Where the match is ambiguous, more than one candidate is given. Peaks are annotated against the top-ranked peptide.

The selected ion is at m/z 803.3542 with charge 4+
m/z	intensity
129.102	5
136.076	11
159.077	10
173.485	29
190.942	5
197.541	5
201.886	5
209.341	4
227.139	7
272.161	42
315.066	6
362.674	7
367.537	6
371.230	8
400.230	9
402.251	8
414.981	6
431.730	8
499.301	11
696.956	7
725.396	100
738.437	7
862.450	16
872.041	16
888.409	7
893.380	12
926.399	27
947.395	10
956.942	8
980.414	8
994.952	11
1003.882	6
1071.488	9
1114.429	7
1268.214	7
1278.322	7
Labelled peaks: y_3 (400.230) | y_4 (499.301) | y_6 (725.396) | y_7 (862.450) | y_7^2 (431.730) | y_22^3 (947.395) | y_23^3 (980.414) | b_2 (159.077) | b_3 (272.161) | b_4 (371.230) | imm Y (136.076)
Peptide call: TGLVYDQNM[Oxidation]M[Oxidation]NHC[Carbamidomethyl]NLWDSHHPEVPQR
ID confidence: 90%
Also possible: none close
Modifications: oxidation on M9, oxidation on M10 and carbamidomethylation on C13 | Molecular formula: C135H200N42O44S3 | Calculated monoisotopic mass: 3209.3866 Da | Error: +0.3 ppm | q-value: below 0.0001 | Taxon: Homo sapiens | Precursor neutral mass: 3209.388 Da | Residues whose order the peaks leave open: T1-G2, Y5-H19, P21-E22, P24-R26

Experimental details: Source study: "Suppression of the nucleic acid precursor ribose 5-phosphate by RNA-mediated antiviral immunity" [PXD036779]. Sample: Homo sapiens. The sample: strain: HEK293 (PKR suppressed); material: cells; time: 48 h after transfection; extract: GFP-Trap pull-down, tryptic digest. The peptides come from proteins digested with trypsin. The data come from Orbitrap Fusion.